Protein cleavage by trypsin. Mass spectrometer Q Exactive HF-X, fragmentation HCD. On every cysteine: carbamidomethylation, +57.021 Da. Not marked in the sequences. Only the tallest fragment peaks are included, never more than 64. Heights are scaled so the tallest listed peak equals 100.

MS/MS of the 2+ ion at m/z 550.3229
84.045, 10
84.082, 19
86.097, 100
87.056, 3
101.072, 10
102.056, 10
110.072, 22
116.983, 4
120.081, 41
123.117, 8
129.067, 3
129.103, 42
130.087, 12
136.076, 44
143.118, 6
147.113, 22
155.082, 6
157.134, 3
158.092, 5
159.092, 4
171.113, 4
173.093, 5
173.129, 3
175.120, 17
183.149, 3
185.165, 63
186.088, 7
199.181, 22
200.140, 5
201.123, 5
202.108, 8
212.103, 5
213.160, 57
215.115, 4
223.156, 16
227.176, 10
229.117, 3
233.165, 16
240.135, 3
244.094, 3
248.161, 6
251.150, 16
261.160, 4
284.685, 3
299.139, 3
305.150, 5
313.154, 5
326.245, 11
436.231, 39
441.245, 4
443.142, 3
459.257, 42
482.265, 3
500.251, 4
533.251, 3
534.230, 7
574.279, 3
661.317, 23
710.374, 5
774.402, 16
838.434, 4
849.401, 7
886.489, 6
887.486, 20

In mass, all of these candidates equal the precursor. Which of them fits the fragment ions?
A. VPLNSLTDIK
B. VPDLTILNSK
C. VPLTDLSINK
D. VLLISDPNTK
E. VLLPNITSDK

D fits best. b and y ions with a match: 1 for A, 1 for B, 2 for C, 9 for D and 5 for E.

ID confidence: 0.99
Fragment ions: 147.113 = y1 +K, 248.161 = y2 +T, 459.257 = y4 +PN, 574.279 = y5 +D, 661.317 = y6 +S, 774.402 = y7 +I, 887.486 = y8 +L, 213.160 = b2 +VL, 326.245 = b3 +L, 129.103 = y1-H2O, 130.087 = y1-NH3, 441.245 = y4-H2O, 185.165 = a2, 173.129 = internal IS-CO, 199.181 = internal LL-CO, 201.123 = internal IS, 212.103 = internal PN, 227.176 = internal LL, 313.154 = internal PNT, 84.082 = immonium K-NH3, 86.097 = immonium L/I, 87.056 = immonium N